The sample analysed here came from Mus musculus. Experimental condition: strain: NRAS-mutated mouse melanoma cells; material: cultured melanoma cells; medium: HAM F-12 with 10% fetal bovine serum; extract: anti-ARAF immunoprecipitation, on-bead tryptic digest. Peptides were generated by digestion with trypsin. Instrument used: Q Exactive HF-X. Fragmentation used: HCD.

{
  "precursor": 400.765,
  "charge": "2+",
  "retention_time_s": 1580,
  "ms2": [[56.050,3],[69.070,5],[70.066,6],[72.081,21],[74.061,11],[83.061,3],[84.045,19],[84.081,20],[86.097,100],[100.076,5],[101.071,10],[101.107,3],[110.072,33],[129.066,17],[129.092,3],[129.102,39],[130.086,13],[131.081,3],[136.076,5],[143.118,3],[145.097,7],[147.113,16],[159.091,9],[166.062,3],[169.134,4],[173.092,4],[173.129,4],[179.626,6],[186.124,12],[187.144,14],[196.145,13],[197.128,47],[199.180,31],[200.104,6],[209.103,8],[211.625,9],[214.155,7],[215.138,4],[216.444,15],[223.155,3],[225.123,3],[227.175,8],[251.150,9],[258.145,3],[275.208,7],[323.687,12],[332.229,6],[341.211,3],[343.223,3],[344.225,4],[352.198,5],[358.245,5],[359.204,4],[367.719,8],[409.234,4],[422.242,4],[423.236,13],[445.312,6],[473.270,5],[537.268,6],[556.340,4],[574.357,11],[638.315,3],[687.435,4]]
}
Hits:
* ILEIGKK (confidence 0.99)
Modifications: none
Elemental formula: C37H69N9O10
Theoretical neutral mass: 799.5167 Da
Explained intensity: 42%
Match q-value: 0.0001
Source protein: TATA-box binding protein associated factor 4 (Taf4, E9QAP7)
Location: 839-845
Organism: Mus musculus
Neutral mass: 799.515 Da
Marked peaks: 84.045 -> immonium E-H2O, 84.081 -> immonium K-NH3, 86.097 -> immonium L/I, 101.107 -> immonium K, 129.102 -> y1-H2O, 130.086 -> y1-NH3, 147.113 -> y1, 199.180 -> a2, 227.175 -> b2, 275.208 -> y2, 332.229 -> y3, 344.225 -> y6^2, 445.312 -> y4, 556.340 -> y5-H2O, 574.357 -> y5, 687.435 -> y6